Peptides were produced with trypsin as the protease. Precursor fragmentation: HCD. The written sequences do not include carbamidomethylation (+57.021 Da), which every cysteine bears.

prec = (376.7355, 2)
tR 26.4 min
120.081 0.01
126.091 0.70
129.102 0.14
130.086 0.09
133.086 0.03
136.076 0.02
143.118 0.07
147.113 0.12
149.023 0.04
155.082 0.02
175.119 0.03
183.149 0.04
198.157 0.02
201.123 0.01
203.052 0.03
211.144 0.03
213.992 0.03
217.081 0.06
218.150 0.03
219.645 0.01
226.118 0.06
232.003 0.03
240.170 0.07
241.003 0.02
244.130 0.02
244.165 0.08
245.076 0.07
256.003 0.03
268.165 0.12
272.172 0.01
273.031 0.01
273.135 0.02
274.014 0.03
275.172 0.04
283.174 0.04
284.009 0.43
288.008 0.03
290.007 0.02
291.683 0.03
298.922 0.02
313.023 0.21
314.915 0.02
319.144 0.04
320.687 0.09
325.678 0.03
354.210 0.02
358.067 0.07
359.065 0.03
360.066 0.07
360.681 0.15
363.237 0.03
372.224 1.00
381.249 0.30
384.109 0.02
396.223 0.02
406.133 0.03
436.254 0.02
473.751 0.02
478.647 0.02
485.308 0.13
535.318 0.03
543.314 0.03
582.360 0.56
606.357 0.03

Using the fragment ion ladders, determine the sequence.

Charge 2+ and m/z 376.7355 put the neutral mass of the precursor at 751.456 Da.

y ladder, read from the C-terminal end, beginning with water plus a proton (19.018):
y1 147.113: +128.095 = K
y2 218.150: +71.037 = A
y3 275.172: +57.022 = G
y4 372.224: +97.052 = P
y5 485.308: +113.084 = L/I
y6 582.360: +97.052 = P
From the last y ion up to MH+: 170.10 = a gap that may be A + V, or G + L/I (this step gives no order)

b series, N-terminal residue first, counted from a proton (1.007):
b 268.165: +267.158 = a gap that this step does not resolve
b 381.249: +113.084 = L/I
b 535.318: +154.069 = a gap that may be G + P (this step gives no order)
b 606.357: +71.039 = A
From the last b ion up to MH+ less water: 128.10 = K

Partial sequence: [gap 170.10]PLPGAK. Each L may be isoleucine.

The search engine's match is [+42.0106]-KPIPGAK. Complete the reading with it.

170.10: [+42.0106]-K, 170.106 by calculation
Calculated mass 751.459 Da; observed 751.456 Da.

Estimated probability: 98%
Explained peaks:
m/z 129.10: y1-H2O
m/z 130.09: y1-NH3
m/z 143.12: a1
m/z 147.11: y1
m/z 155.08: int. PG
m/z 183.15: int. PI-CO
m/z 201.12: y2-NH3
m/z 211.14: int. PI
m/z 218.15: y2
m/z 226.12: int. PGA
m/z 240.17: a2
m/z 268.17: b2
m/z 275.17: y3
m/z 291.68: y6++
m/z 363.24: b3-H2O
m/z 372.22: y4
m/z 381.25: b3
m/z 436.25: int. PIPGA
m/z 485.31: y5
m/z 535.32: b5
m/z 582.36: y6
m/z 606.36: b6